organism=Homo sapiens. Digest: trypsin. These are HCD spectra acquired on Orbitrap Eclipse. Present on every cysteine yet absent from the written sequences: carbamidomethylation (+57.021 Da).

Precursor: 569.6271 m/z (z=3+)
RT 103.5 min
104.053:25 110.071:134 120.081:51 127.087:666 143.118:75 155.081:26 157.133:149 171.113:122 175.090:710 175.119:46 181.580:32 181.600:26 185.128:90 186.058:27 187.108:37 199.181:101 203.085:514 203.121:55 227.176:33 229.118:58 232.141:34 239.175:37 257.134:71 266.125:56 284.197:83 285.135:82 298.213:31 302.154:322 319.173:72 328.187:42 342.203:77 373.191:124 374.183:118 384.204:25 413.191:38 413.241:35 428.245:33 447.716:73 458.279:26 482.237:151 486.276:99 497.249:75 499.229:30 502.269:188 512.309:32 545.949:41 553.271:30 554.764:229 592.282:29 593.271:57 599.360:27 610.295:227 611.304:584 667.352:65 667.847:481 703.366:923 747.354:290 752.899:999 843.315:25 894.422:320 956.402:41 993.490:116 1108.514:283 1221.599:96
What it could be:
- AMVALIDVFHQYSGR, almost certain
PTMs: none
Molecular formula: C77H119N21O21S
Calculated monoisotopic mass: 1705.8610 Da
Precursor error: -0.9 ppm
Intensity explained: 88%
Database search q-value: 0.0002
Protein match: Protein S100-B (S100B, P04271)
Protein positions: 7-21
Organism: Homo sapiens
Order not fixed by the main ion series: none
Peak identities: 104.053: imm. M, 110.071: imm. H, 120.081: imm. F, 143.118: int. VA-CO, 157.133: int. AL-CO, 171.113: int. VA, 175.090: a(2), 175.119: y(1), 185.128: int. AL, 199.181: int. LI-CO, 203.085: b(2), 227.176: int. LI, 229.118: int. ID, 232.141: y(2), 266.125: int. HQ, 284.197: int. VAL, 285.135: int. FH, 298.213: int. ALI, 302.154: b(3), 319.173: y(3), 328.187: int. IDV, 342.203: int. LID, 373.191: b(4), 374.183: y(6)^2, 384.204: int. VFH, 413.191: int. FHQ, 413.241: int. ALID, 447.716: y(7)^2, 458.279: a(5), 482.237: y(4), 486.276: b(5), 497.249: y(8)^2, 499.229: int. DVFH, 502.269: y(13)^3, 545.949: y(14)^3, 554.764: y(9)^2, 592.282: y(5)-H2O, 593.271: y(5)-NH3, 599.360: b(6), 610.295: y(5), 611.304: y(10)^2, 667.847: y(11)^2, 703.366: y(12)^2, 747.354: y(6), 752.899: y(13)^2, 894.422: y(7), 993.490: y(8), 1108.514: y(9), 1221.599: y(10)